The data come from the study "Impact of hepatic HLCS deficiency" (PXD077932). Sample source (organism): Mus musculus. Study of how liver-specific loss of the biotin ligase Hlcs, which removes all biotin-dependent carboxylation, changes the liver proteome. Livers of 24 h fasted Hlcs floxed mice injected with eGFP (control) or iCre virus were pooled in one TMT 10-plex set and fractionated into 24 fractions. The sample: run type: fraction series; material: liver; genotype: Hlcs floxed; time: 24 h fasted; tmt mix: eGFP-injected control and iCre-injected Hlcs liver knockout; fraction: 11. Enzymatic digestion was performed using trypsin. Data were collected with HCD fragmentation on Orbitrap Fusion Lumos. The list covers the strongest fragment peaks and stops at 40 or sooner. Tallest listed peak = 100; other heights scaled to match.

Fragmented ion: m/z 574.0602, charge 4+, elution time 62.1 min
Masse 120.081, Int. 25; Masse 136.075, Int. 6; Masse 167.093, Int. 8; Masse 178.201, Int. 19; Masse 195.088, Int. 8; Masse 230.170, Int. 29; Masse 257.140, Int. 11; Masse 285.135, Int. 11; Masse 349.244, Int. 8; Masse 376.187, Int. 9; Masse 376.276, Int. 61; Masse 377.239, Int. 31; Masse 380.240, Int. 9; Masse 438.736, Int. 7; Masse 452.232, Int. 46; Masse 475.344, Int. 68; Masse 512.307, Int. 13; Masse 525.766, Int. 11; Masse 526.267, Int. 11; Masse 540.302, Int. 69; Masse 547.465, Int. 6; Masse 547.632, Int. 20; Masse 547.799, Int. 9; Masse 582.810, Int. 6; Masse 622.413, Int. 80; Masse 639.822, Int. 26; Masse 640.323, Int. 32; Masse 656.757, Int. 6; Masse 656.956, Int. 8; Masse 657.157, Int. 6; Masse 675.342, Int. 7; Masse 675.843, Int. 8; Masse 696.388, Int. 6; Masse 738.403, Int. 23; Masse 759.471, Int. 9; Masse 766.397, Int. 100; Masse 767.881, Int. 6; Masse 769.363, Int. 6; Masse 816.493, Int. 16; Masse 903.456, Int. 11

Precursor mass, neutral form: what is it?
Taking the proton mass 1.00728 off the m/z and then multiplying by 4 gives 2292.212 Da.

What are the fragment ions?
y1 +K(+229.16) 376.276 | y2 +V 475.344 | y3 +F 622.413 | y4 +H 759.471 | y4^2+ 380.240 | y5 +G 816.493 | b1 +(+229.16)-F 377.239 | b2 +Y 540.302 | b4 +PE 766.397 | b5 +H 903.456 | b5^2+ 452.232 | b6^2+ +F 525.766 | b8^2+ +LD 639.822 | b9^2+ +A 675.342 | b11^2+ +QG 767.881 | a1 349.244 | a2 512.307 | a4 738.403 | int GH-28 167.093 | int GH 195.088 | int HF-28 257.140 | int HF 285.135 | int FLD 376.187 | F immonium 120.081 | Y immonium 136.075 | intact tag 230.170 | b6^2+ isotope 526.267 | b8^2+ isotope 640.323 | b9^2+ isotope 675.843

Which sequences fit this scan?
  (+229.16)-FYPEHFLDAQGHFVK(+229.16) | 99%

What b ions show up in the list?
b1, b2, b4, b5, b6, b8, b9 and b11.

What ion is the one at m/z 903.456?
The peak at m/z 903.456 belongs to b5, i.e. the first 5 residues (FYPEH), charge 1+.

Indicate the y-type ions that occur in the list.
y1, y2, y3, y4 and y5.

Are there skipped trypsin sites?
None.